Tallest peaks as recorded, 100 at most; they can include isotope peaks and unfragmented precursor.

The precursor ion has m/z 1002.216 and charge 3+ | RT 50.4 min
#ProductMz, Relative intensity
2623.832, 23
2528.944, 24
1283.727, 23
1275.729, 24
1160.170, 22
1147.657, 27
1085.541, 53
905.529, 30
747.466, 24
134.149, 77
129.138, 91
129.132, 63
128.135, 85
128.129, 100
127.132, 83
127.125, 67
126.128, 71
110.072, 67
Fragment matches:
y8 1085.541
b4 747.466
b6 905.529
b8 1147.657
b9 1275.729
immonium H 110.072
reporter ion 126.128
reporter ion 127.125
reporter ion 127.132
reporter ion 128.129
reporter ion 128.135
reporter ion 129.132
reporter ion 129.138
reporter ion 134.149
Candidate peptides:
#1 (+304.21)-DTILSAIEQHPVVVISGDTGC(+57.02)GK(+304.21)	0.60
Measured neutral mass: 3003.626 Da

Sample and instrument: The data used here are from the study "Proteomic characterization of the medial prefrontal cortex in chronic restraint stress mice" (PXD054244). Organism of origin: Mus musculus. Recorded for this sample: material: medial prefrontal cortex. Digestion was done with trypsin. The instrument was Orbitrap Fusion Lumos.